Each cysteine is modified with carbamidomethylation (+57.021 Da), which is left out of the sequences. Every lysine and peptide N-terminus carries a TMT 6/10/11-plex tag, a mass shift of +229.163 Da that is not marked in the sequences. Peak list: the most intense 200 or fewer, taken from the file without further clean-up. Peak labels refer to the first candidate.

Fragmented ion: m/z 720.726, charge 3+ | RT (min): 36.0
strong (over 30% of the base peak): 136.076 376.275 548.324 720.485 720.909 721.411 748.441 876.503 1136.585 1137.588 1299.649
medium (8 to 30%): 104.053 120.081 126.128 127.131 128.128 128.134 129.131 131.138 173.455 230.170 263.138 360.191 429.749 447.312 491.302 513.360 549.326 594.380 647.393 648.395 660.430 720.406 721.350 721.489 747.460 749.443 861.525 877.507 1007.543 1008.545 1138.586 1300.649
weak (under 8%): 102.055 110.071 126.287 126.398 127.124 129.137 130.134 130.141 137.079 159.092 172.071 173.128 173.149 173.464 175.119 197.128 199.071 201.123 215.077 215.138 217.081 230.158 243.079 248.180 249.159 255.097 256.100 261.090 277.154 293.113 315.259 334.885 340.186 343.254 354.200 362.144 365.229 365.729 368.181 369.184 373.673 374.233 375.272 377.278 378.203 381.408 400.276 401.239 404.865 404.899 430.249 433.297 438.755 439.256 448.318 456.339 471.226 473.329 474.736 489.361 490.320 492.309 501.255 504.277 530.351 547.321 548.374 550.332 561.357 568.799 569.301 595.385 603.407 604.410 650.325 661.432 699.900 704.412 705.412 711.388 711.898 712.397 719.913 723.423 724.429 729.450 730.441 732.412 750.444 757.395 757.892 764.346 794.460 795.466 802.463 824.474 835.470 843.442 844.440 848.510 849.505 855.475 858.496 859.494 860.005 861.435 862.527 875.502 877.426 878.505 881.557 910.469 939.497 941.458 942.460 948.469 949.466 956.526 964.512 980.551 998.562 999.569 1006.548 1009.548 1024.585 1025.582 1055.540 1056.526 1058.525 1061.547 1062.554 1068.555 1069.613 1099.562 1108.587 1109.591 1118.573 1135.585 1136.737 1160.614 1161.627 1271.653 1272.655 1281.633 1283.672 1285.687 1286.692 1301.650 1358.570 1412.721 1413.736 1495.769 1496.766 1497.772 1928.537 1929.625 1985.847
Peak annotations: 376.275: y1, 491.302: y2, 548.324: y3, 647.393: y4, 748.441: y5, 861.525: y6, 1024.585: y7, 343.254: b1, 400.276: b2, 513.360: b3, 660.430: b4, 747.460: b5, 876.503: b6, 1007.543: b7, 1136.585: b8, 1299.649: b9, 1412.721: b10, 729.450: b5-H2O, 858.496: b6-H2O, 1118.573: b8-H2O, 1281.633: b9-H2O, 1495.769: b11-H2O, 315.259: a1, 848.510: a6, 1108.587: a8, 1271.653: a9, 173.128: TV-CO internal, 197.128: IT-H2O internal, 199.071: SE-H2O internal, 201.123: TV internal, 215.138: IT internal, 217.081: SE internal, 243.079: EM-H2O internal, 249.159: YI-CO internal, 261.090: EM internal, 277.154: YI internal, 293.113: EY internal, 360.191: YIT-H2O internal, 378.203: YIT internal, 102.055: immonium E, 104.053: immonium M, 120.081: immonium F, 136.076: immonium Y, 230.170: intact tag, 126.128: reporter ion, 127.124: reporter ion, 127.131: reporter ion, 128.128: reporter ion, 128.134: reporter ion, 129.131: reporter ion, 129.137: reporter ion, 130.134: reporter ion, 130.141: reporter ion, 131.138: reporter ion, 137.079: immonium Y iso1, 377.278: y1 iso1, 492.309: y2 iso1, 549.326: y3 iso1, 550.332: y3 iso2, 648.395: y4 iso1, 661.432: b4 iso1, 749.443: y5 iso1, 750.444: y5 iso2, 859.494: b6-H2O iso1, 862.527: y6 iso1, 877.507: b6 iso1, 878.505: b6 iso2, 1008.545: b7 iso1, 1009.548: b7 iso2, 1025.582: y7 iso1, 1109.591: a8 iso1, 1137.588: b8 iso1, 1138.586: b8 iso2, 1272.655: a9 iso1, 1300.649: b9 iso1, 1301.650: b9 iso2, 1413.736: b10 iso1, 1496.766: b11-H2O iso1, 1497.772: b11-H2O iso2
Plausible peptides: {"IGLFSEMEYITVGDK": "99%"}
Mods: only the fixed ones | Elemental formula: C93[13C]8H160N18[15N]2O29S | Explained intensity: 66% | Cleavages seen: 14 of 14 | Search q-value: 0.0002 | Taxon: Homo sapiens | Order not shown by the fragments: none

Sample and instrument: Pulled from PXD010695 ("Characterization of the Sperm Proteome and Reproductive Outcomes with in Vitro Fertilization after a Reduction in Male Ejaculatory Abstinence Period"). Sample species: Homo sapiens. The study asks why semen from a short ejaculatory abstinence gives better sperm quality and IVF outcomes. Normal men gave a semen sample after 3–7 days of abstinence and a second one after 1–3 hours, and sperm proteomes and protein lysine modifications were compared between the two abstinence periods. Recorded for this sample: material: sperm from semen; clinical group: normal. Digest: trypsin. Instrument used: Orbitrap Fusion. Fragmentation used: HCD.